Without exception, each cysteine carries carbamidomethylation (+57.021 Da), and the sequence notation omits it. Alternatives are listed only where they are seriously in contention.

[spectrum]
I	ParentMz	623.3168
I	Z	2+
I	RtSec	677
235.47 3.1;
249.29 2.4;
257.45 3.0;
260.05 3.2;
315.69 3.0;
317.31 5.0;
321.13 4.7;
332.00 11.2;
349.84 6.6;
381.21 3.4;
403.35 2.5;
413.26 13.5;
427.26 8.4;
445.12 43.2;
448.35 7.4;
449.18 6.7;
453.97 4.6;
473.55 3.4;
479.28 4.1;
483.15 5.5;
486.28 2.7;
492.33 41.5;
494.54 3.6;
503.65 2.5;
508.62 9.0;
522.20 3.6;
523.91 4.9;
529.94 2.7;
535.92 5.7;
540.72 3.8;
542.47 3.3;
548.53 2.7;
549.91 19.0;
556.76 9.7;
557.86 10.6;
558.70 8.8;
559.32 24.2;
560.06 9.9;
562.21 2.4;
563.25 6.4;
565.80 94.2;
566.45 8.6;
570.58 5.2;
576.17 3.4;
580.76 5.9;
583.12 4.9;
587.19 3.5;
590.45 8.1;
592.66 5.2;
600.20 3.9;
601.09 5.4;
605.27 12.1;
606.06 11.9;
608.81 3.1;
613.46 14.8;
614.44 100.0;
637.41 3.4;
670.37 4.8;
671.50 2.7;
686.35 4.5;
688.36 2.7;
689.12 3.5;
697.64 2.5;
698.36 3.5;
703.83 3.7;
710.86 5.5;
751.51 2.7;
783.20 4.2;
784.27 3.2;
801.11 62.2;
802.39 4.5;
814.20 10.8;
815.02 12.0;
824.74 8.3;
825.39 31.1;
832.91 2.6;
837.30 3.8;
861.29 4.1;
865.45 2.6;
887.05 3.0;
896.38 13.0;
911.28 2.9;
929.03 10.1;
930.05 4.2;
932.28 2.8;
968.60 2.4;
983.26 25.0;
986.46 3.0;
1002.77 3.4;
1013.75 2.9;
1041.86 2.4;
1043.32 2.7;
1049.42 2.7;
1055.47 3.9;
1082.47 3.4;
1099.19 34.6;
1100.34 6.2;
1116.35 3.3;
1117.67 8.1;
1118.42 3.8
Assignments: 260.05 = y2, 332.00 = b3-H2O, 349.84 = b3, 413.26 = y7^2+, 445.12 = y4, 492.33 = y9^2+, 556.76 = y10-H2O^2+, 557.86 = b5, 560.06 = y5, 565.80 = y10^2+, 614.44 = p-H2O^2+, 801.11 = b7, 825.39 = y7, 896.38 = y8, 911.28 = b8-H2O, 929.03 = b8, 930.05 = b8 M+1, 983.26 = y9, 1099.19 = b10, 1100.34 = b10 M+1
Best hit: DFSAHQDKGLK (99%)
Formula: C54H84N16O18 | Calculated mass: 1244.6149 Da | Precursor error: +3.3 ppm | Intensity explained: 56% | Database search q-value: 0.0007 | Protein match: S1 RNA binding domain protein (C8U37_10341, A0A2T5IPA4) | Species: Trichococcus patagoniensis | Precursor neutral mass: 1244.619 Da | Residues the ladder does not order: none

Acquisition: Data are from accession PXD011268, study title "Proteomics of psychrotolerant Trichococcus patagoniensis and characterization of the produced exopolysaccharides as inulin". Organism of origin: Trichococcus patagoniensis. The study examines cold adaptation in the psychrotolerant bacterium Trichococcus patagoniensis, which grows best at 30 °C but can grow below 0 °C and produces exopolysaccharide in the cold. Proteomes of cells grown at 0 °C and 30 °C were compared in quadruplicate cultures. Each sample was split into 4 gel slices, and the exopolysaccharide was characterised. Sample details: strain: DSM 18806T; material: cells; treatment: growth at 0 °C; extract: French press lysate, in-gel tryptic digest; fraction: gel slice d. Protease for the digest: trypsin. The fragmentation method was CID, and the measurements were made on LTQ Orbitrap. Fragment tolerance: 0.5 m/z.